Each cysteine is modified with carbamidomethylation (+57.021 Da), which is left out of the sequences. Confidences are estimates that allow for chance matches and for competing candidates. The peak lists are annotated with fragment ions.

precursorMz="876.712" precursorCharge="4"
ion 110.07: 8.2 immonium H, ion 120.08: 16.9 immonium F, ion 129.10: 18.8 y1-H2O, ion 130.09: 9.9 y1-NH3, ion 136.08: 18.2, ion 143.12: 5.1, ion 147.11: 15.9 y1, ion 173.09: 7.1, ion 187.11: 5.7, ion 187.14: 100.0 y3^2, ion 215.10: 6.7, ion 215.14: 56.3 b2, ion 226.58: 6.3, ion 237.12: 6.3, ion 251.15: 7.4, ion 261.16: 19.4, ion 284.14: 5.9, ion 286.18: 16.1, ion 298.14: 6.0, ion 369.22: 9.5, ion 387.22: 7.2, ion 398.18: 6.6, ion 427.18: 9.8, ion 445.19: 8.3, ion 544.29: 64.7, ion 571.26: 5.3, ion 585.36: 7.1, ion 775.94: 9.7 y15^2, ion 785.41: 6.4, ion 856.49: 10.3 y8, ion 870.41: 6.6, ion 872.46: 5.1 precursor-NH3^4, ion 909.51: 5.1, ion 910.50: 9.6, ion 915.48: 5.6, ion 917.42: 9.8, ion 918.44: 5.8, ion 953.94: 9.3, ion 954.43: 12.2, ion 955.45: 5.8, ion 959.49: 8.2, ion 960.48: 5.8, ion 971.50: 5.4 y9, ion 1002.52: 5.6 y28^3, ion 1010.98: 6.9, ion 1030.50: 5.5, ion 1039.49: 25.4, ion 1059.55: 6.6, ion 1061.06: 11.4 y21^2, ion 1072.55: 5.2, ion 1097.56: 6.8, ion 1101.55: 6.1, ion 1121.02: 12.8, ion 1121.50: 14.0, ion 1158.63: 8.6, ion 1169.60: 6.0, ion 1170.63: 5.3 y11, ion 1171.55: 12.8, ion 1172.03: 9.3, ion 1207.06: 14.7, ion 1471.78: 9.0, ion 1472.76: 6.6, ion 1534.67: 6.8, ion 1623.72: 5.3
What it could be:
1) ITNGLDFEDKLHPGGPFDPLGLAKDPEQ(deam)GALLK (prob. 0.80)

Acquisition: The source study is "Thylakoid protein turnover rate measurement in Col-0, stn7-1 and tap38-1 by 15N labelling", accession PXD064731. The material is from Arabidopsis thaliana. The proteins were cleaved with trypsin. Acquisition details: instrument Orbitrap Exploris 240, fragmentation HCD.